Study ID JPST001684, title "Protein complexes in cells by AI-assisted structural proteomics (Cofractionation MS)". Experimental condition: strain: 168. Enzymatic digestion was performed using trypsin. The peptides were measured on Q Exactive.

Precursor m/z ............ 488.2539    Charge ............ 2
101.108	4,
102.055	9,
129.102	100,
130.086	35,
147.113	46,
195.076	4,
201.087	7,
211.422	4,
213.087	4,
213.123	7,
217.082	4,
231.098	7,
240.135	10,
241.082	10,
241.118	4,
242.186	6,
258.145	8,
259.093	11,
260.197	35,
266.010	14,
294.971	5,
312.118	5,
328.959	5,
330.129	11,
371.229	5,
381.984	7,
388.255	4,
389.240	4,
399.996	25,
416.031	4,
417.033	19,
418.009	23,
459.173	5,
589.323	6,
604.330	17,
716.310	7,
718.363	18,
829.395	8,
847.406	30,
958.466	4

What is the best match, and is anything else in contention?
KEEAEELK - firm, 99%

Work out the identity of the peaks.
129.102,y_1-H2O
147.113,y_1
260.197,y_2
130.086,y_1-NH3
847.406,y_7
718.363,y_6
259.093,internal EE
330.129,internal EEA
240.135,b_2-H2O
241.082,internal EE-H2O
102.055,imm E
258.145,b_2
829.395,b_7
231.098,internal EE-CO
716.310,b_6
201.087,internal EA
589.323,y_5
242.186,y_2-H2O
371.229,y_3-H2O
312.118,internal EEA-H2O
459.173,internal EEAE
241.118,b_2-NH3
101.108,a_1
389.240,y_3

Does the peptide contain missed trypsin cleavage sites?
1 in total, after K1.

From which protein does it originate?
Large ribosomal subunit protein bL12 (rplL, P02394), residues 103 to 110.

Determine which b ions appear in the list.
b2, b6 and b7.